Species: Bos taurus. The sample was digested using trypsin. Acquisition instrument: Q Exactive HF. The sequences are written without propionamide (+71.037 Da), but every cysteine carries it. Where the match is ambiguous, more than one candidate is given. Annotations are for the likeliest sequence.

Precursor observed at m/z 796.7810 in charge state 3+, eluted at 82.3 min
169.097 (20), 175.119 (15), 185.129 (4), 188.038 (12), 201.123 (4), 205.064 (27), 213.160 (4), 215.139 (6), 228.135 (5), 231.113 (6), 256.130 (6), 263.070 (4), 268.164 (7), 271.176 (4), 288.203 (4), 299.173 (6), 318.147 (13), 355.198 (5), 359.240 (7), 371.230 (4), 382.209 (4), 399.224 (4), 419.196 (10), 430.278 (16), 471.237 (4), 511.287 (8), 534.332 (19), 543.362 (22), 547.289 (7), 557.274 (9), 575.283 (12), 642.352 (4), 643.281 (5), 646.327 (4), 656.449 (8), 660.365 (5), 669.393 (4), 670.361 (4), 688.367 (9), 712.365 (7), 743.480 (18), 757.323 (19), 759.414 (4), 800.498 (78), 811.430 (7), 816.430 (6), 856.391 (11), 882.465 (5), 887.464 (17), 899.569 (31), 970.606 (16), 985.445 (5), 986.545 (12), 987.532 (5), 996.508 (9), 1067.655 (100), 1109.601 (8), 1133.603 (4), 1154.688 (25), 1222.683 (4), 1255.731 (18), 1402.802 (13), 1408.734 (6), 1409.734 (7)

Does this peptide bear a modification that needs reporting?
Yes. To report: oxidation on M2.

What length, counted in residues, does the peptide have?
Peptide length = 25 residues.

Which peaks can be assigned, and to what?
y1 +R	175.119
y2 +I	288.203
y3 +A	359.240
y4 +A	430.278
y5 +L	543.362
y6 +I	656.449
y7 +S	743.480
y8 +G	800.498
y9 +V	899.569
y10 +A	970.606
y11 +P	1067.655
y11^2	534.332
y12 +S	1154.688
y13 +T	1255.731
y14 +F	1402.802
b2 +GM(ox)	205.064
b3 +L	318.147
b4 +T	419.196
b6 +GV	575.283
b7 +I	688.367
b8 +A	759.414
b9 +G	816.430
b10 +A	887.464
b11 +V	986.545
b12 +F	1133.603
y2-NH3	271.176
b4-CH4SO	355.198
b6-CH4SO	511.287
b6-H2O	557.274
b7-H2O	670.361
a6	547.289
internal PA	169.097
internal IA	185.129
internal SI	201.123
internal VI	213.160
internal LT	215.139
internal GAV	228.135
internal SPA	256.130
internal PAV	268.164
internal AGAV	299.173
internal LTGV	371.230

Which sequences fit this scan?
GM(ox)LTGVIAGAVFTSPAVGSILAAIR - 99%

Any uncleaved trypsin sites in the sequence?
No missed sites.